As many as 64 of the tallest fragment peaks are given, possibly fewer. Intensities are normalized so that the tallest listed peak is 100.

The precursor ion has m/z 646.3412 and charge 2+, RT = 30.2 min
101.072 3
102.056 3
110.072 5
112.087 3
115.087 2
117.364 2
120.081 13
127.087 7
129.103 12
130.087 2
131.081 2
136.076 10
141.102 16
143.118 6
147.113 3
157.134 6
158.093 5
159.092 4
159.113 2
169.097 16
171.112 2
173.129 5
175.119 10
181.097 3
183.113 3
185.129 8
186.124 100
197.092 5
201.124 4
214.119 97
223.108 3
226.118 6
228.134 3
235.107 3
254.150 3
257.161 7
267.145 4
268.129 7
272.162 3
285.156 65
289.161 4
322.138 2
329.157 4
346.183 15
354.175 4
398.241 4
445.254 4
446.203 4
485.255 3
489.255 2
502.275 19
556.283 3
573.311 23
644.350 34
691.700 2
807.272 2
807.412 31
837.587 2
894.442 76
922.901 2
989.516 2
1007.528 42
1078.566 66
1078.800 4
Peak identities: y1 +R at 175.12 | y3 +GG at 289.16 | y4 +G at 346.18 | y5 +V at 445.25 | y6 +G at 502.28 | y7 +A at 573.31 | y8 +A at 644.35 | y9 +Y at 807.41 | y10 +S at 894.44 | y11 +L at 1007.53 | y12 +A at 1078.57 | b2 +NV at 214.12 | b3 +A at 285.16 | b4 +L at 398.24 | y1-NH3 at 158.09 | y4-NH3 at 329.16 | y7-NH3 at 556.28 | y11-H2O at 989.52 | b2-NH3 at 197.09 | b3-H2O at 267.15 | b3-NH3 at 268.13 | a2 at 186.12 | a3 at 257.16 | internal-VA-CO at 143.12 | internal-AL-CO at 157.13 | internal-VA at 171.11 | internal-LS-CO at 173.13 | internal-LS-H2O at 183.11 | internal-AL at 185.13 | internal-LS at 201.12 | internal-AGV at 228.13 | internal-YA at 235.11 | internal-ALS-H2O at 254.15 | internal-ALS at 272.16 | internal-SYA at 322.14 | R-NH3 immonium at 112.09 | Y immonium at 136.08
Assignment: NVALSYAAGVGGGR, 99%
Mods: none
Monoisotopic mass: 1290.6680 Da
Error: -0.2 ppm
Bond coverage: 11 of 13
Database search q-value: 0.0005
Precursor neutral mass: 1290.668 Da

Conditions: Protease: trypsin. The instrument in this experiment was Q Exactive HF; ions were fragmented by HCD.